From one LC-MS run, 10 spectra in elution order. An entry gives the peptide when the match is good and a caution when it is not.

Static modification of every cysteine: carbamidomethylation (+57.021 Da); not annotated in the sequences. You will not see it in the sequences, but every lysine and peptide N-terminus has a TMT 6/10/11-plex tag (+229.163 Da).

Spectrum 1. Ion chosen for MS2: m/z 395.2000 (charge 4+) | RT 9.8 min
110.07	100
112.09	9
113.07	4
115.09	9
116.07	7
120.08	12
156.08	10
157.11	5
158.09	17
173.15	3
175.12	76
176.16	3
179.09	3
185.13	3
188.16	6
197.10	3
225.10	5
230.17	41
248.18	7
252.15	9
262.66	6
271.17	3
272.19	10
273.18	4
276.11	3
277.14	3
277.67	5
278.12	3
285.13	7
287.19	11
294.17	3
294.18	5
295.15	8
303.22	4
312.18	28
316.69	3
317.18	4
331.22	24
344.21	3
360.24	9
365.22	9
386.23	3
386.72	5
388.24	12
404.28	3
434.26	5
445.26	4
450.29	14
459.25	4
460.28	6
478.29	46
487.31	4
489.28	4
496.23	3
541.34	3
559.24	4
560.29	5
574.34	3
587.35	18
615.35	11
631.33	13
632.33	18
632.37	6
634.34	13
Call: GTVSFHSHS[-18.0106]DHR, probability 0.55; else GTVSFHS[-18.0106]HSDHR, probability 0.20; else GTVSFHSHSD[-18.0106]HR, probability 0.05
Measured neutral mass: 1576.771 Da
Assignments (top candidate): Imm-H 110.07 | Imm-R-NH3 112.09 | Imm-F 120.08 | y1-H2O 157.11 | y1-NH3 158.09 | y1 175.12 | internal HS-CO 197.10 | internal HS 225.10 | whole tag 230.17 | internal FH 285.13 | b1 287.19 | y2-H2O 294.17 | y2-NH3 295.15 | y2 312.18 | a2 360.24 | b2 388.24 | b3 487.31 | y4 496.23 | b4 574.34

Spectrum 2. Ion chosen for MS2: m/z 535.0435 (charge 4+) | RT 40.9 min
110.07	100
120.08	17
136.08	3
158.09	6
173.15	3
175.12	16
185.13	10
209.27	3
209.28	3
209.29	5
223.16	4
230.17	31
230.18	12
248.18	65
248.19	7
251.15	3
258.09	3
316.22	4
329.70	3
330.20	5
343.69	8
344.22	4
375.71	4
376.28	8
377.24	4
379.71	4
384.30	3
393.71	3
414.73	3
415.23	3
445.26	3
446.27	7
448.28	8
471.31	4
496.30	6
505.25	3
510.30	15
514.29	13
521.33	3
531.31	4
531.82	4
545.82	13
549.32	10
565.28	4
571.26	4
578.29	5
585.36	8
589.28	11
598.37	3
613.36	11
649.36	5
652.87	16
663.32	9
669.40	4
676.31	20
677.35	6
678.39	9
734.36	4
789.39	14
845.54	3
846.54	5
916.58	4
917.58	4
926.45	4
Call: RPLHSAQAVDVASAS[-18.0106]NFR, probability 0.30; else RPLHSAQAVDVAS[-18.0106]ASNFR, probability 0.10
Measured neutral mass: 2136.145 Da
Assignments (top candidate): Imm-H 110.07 | Imm-F 120.08 | y1-NH3 158.09 | y1 175.12 | whole tag 230.17 | b6^2 446.27 | y4 505.25 | b7^2 510.30 | b8^2 545.82 | b10^2 652.87 | y6 663.32 | y7 734.36

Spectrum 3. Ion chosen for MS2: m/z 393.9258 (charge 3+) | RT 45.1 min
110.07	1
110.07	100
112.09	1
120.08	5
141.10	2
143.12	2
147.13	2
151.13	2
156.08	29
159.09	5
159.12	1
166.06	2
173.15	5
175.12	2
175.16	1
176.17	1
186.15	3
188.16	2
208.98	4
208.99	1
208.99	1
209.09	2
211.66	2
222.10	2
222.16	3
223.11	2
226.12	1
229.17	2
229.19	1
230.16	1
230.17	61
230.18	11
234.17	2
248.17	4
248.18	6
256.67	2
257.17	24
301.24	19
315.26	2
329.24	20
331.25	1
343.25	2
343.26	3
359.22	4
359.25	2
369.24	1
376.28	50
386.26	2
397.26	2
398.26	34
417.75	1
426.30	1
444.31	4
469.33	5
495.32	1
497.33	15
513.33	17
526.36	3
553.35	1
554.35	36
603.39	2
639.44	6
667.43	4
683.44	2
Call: VS[-18.0106]VGIHK, probability 0.90
Measured neutral mass: 1178.756 Da
Assignments: Imm-H 110.07 | internal S[-18.0106]VG 226.12 | whole tag 230.17 | y2^2 257.17 | a1 301.24 | b1 329.24 | y1-NH3 359.25 | y1 376.28 | b2 398.26 | y6-NH3^2 417.75 | a3 469.33 | y2-H2O 495.32 | b3 497.33 | y2 513.33 | a4 526.36 | b4 554.35 | a5 639.44 | b5 667.43 | y4 683.44

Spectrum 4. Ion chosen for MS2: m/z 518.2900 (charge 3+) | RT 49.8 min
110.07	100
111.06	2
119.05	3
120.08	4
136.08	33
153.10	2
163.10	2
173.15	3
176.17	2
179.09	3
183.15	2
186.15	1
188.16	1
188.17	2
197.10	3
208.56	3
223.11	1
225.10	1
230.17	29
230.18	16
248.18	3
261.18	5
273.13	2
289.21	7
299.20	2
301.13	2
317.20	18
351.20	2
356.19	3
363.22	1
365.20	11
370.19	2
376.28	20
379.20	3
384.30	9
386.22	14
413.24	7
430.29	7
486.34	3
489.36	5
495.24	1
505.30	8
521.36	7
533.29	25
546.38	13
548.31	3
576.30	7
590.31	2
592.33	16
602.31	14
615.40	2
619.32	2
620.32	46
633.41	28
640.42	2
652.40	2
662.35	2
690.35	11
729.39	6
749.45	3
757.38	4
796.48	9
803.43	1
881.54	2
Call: SS[-18.0106]FSHYSGLK, probability 0.80; else SSFS[-18.0106]HYSGLK, probability 0.05
Measured neutral mass: 1551.848 Da
Assignments (top candidate): Imm-H 110.07 | Imm-F 120.08 | Imm-Y 136.08 | internal SH-CO 197.10 | internal SH 225.10 | whole tag 230.17 | internal HY-CO 273.13 | a1 289.21 | internal HY 301.13 | b1 317.20 | b5-H2O^2 370.19 | y1 376.28 | b5^2 379.20 | b2 386.22 | y2 489.36 | b7-H2O^2 495.24 | a3 505.30 | b3 533.29 | y3 546.38 | a4 592.33 | b4-H2O 602.31 | y4-H2O 615.40 | b4 620.32 | y4 633.41 | a5 729.39 | b5 757.38 | y5 796.48

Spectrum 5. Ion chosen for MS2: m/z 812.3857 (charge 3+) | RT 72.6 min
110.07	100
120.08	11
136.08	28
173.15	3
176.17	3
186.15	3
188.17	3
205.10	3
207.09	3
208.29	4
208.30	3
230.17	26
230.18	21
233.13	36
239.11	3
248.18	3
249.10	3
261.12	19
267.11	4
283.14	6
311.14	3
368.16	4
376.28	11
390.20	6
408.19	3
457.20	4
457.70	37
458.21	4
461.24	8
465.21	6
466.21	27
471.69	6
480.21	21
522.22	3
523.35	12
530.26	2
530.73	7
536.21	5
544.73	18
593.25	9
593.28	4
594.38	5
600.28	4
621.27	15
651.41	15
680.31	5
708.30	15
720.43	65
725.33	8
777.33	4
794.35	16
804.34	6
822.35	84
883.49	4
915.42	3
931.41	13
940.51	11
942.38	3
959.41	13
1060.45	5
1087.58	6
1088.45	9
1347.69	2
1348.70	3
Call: CACSNHEPYFGYS[-18.0106]GAFK, probability 0.90
Measured neutral mass: 2434.135 Da
Assignments: Imm-H 110.07 | Imm-F 120.08 | Imm-Y 136.08 | internal FG 205.10 | whole tag 230.17 | internal PY-CO 233.13 | internal HE-CO 239.11 | internal HE-H2O 249.10 | internal PY 261.12 | internal HE 267.11 | internal YF-CO 283.14 | internal YF 311.14 | internal YFG 368.16 | y1 376.28 | b1 390.20 | internal PYF 408.19 | b2 461.24 | internal PYFG 465.21 | b6-NH3^2 471.69 | b6^2 480.21 | y2 523.35 | b7-NH3^2 536.21 | b7^2 544.73 | b8^2 593.25 | a3 593.28 | y3 594.38 | b3 621.27 | y4 651.41 | a4 680.31 | b4 708.30 | y5 720.43 | a5 794.35 | b5-H2O 804.34 | b5 822.35 | y6 883.49 | a6 931.41 | y7 940.51 | b6-NH3 942.38 | b6 959.41 | a7 1060.45 | y8 1087.58 | b7 1088.45 | y10 1347.69 | y10+i 1348.70

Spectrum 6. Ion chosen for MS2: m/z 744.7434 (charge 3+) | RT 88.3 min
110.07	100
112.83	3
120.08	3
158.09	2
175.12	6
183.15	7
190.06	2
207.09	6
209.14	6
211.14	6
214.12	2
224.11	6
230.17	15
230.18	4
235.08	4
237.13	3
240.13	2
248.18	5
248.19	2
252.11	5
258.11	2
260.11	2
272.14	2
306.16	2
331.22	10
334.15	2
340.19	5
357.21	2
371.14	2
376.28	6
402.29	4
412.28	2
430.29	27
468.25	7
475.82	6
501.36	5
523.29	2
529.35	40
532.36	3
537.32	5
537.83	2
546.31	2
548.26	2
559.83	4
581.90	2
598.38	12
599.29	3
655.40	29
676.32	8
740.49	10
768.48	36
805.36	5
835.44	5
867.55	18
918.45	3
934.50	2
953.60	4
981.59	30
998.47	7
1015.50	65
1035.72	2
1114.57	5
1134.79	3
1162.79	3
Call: TVVS[-18.0106]GLVNHVPLEQMQNR, probability 0.90
Measured neutral mass: 2231.208 Da
Assignments: Imm-H 110.07 | y1-NH3 158.09 | y1 175.12 | internal PL-CO 183.15 | internal HV-CO 209.14 | internal PL 211.14 | internal VN 214.12 | internal NH-CO 224.11 | whole tag 230.17 | internal HV 237.13 | internal S[-18.0106]GL 240.13 | internal NH 252.11 | internal EQ 258.11 | internal QM 260.11 | y2-NH3 272.14 | b1 331.22 | internal PLE 340.19 | a2 402.29 | b2-H2O 412.28 | b2 430.29 | internal PLEQ 468.25 | a3 501.36 | b3 529.35 | y4 548.26 | b9^2 559.83 | b4 598.38 | internal PLEQM 599.29 | b5 655.40 | y5 676.32 | a6 740.49 | b6 768.48 | y6 805.36 | b7 867.55 | y7 918.45 | a8 953.60 | b8 981.59 | y8-NH3 998.47 | y8 1015.50 | y9 1114.57

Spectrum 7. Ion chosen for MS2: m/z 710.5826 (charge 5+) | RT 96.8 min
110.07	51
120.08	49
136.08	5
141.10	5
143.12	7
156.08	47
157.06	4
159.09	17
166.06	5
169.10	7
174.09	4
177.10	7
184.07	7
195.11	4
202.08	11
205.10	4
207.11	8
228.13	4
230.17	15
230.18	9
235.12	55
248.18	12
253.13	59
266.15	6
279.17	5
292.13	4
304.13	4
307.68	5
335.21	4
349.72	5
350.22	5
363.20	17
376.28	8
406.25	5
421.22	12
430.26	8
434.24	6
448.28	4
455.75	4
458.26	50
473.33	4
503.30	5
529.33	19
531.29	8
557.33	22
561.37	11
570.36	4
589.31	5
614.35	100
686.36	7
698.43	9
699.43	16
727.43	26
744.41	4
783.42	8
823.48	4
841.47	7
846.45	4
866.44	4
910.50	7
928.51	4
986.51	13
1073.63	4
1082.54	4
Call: GGNVGINSFGFGGSNVHIILRPNTQPPPAPAPH, probability 0.90
Measured neutral mass: 3547.877 Da
Assignments: Imm-H 110.07 | Imm-F 120.08 | internal PA-CO 141.10 | y1 156.08 | internal PA 169.10 | internal NS-CO 174.09 | internal FG-CO 177.10 | internal NS-H2O 184.07 | internal PP 195.11 | internal NS 202.08 | internal FG 205.10 | internal IN 228.13 | whole tag 230.17 | y2-H2O 235.12 | y2 253.13 | internal PPA 266.15 | internal SFG 292.13 | internal VHI 350.22 | internal PPPA 363.20 | y4 421.22 | a3 430.26 | internal PPAPA 434.24 | b3 458.26 | a4 529.33 | internal PPPAPA 531.29 | b4 557.33 | y6 589.31 | b5 614.35 | y7 686.36 | a6 699.43 | b6 727.43 | y8 783.42 | b7 841.47 | b23^3 846.45 | b8-H2O 910.50 | b8 928.51

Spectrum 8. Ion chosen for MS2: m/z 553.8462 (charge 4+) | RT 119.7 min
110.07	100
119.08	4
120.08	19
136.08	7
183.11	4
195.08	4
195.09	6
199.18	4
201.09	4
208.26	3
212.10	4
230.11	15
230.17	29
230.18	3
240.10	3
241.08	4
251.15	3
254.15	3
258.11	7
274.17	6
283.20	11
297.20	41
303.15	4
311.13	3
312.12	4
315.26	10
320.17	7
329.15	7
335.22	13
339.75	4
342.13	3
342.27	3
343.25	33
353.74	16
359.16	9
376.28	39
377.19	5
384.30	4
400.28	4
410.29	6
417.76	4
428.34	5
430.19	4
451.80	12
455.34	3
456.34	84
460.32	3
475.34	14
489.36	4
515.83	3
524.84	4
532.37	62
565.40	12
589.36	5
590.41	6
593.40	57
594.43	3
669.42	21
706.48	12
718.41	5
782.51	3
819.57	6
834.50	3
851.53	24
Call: ILHLLTQEALS[-18.0106]IHGVK, probability 0.90
Measured neutral mass: 2211.356 Da
Assignments: Imm-H 110.07 | internal LS[-18.0106] 183.11 | internal HG 195.09 | internal EA 201.09 | internal TQ-H2O 212.10 | internal TQ 230.11 | whole tag 230.17 | internal QE-H2O 240.10 | internal LH 251.15 | internal ALS[-18.0106] 254.15 | internal QE 258.11 | b3^2 297.20 | internal QEA-H2O 311.13 | a1 315.26 | internal S[-18.0106]IH 320.17 | internal QEA 329.15 | y4^2 335.22 | b1 343.25 | b4^2 353.74 | internal TQE 359.16 | y1 376.28 | internal S[-18.0106]IHG 377.19 | b5^2 410.29 | y6-NH3^2 417.76 | a2 428.34 | internal TQEA 430.19 | b6-H2O^2 451.80 | b2 456.34 | y2 475.34 | b7-H2O^2 515.83 | b7^2 524.84 | y3 532.37 | a3 565.40 | b8^2 589.36 | b3 593.40 | y4 669.42 | b4 706.48 | y5 782.51 | b5 819.57 | y6-NH3 834.50 | y6 851.53

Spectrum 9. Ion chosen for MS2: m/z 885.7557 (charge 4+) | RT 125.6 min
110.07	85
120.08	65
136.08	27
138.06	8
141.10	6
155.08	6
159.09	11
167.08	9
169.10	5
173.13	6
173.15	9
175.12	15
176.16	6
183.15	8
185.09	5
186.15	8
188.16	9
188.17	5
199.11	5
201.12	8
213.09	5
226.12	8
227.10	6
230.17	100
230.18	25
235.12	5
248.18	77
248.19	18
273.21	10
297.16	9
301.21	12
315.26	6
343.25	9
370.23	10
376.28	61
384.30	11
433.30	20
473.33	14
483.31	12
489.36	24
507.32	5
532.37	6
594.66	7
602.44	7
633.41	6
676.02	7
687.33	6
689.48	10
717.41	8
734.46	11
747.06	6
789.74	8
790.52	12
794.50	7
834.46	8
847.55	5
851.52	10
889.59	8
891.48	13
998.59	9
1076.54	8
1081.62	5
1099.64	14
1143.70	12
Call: LFLNEDDKPHNPM[+15.9949]VNAGAIVVTSLIK via the M+1 peak, probability 0.95
Measured neutral mass: 3538.994 Da (M+1 peak)
Assignments: Imm-H 110.07 | Imm-F 120.08 | whole tag 230.17 | a1 315.26 | b1 343.25 | y1 376.28 | y2 489.36 | b11^3 594.66 | y3 602.44 | b13^3 676.02 | y4 689.48 | b8^2 717.41 | b15^3 747.06 | b17^3 789.74 | y5 790.52 | b10^2 834.46 | y6 889.59 | b11^2 891.48 | b7 1076.54

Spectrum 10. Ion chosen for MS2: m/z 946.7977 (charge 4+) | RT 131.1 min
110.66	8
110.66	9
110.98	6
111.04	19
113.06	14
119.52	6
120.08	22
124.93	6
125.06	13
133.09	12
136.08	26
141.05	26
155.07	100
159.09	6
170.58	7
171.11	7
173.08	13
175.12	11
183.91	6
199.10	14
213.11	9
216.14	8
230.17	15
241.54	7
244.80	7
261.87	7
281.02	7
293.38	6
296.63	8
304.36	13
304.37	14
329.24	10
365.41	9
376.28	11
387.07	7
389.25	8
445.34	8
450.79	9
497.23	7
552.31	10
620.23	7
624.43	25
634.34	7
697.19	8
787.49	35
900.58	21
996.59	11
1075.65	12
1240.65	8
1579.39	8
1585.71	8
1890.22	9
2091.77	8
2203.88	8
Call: VPVVYIAESDGSFLLSMLPTVLIIAFLLYTIR via the M+1 peak, probability 0.90
Measured neutral mass: 3783.162 Da (M+1 peak)
Assignments: Imm-F 120.08 | Imm-Y 136.08 | y1 175.12 | whole tag 230.17 | b1 329.24 | y3 389.25 | y4 552.31 | b4 624.43 | b5 787.49 | b6 900.58 | y8 996.59

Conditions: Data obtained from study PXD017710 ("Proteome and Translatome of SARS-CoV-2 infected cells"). The analysed material came from Homo sapiens. Sample conditions: run type: fraction series; material: cells; fraction: 8. The peptides come from proteins digested with trypsin. How were the spectra acquired? On Q Exactive HF, using HCD.